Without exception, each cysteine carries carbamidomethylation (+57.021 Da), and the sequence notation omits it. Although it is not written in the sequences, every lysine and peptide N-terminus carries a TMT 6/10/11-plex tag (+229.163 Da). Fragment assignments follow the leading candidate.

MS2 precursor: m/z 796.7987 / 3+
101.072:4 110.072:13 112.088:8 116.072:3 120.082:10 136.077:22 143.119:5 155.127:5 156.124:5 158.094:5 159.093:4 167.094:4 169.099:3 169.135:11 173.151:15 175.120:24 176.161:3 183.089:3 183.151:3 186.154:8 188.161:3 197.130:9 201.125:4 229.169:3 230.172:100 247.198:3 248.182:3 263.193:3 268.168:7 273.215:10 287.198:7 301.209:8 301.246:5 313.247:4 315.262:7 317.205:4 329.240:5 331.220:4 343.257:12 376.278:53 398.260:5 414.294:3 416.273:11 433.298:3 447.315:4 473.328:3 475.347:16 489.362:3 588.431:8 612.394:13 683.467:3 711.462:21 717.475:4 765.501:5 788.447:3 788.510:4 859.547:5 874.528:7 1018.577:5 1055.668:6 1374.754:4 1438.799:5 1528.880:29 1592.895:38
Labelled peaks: {"y(1) +K": 376.278, "y(2) +V": 475.347, "y(3) +L": 588.431, "y(4) +Q(+0.98)": 717.475, "y(5) +A": 788.510, "y(6) +A": 859.547, "y(8) +PV": 1055.668, "b(1) +S": 317.205, "b(2) +V": 416.273, "b(4) +PV": 612.394, "b(5) +V": 711.462, "b(6) +Y": 874.528, "b(8) +SG": 1018.577, "b(2)-H2O": 398.260, "a(5)": 683.467, "internal PVA": 268.168, "immonium Y": 136.077, "whole tag": 230.172}
First choice: SVPVVYSGVTDPVAAQ(+0.98)LVK
Assignment confidence: very high, 99%
Molecular formula: C104[13C]8H184N22[15N]2O32
Share of listed intensity explained: 47%
Cleavages seen: 13 of 18
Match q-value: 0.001
From protein: ABC transporter substrate-binding protein (H16_A1399, Q0KBT6)
Organism: Cupriavidus necator

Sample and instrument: The sample was prepared from Cupriavidus necator H16. Experimental condition: strain: H16; material: cells. Cleavage enzyme: trypsin. Run on Q Exactive. The peak lists were processed by MaxQuant, which moves fragments of known charge to their 1+ m/z.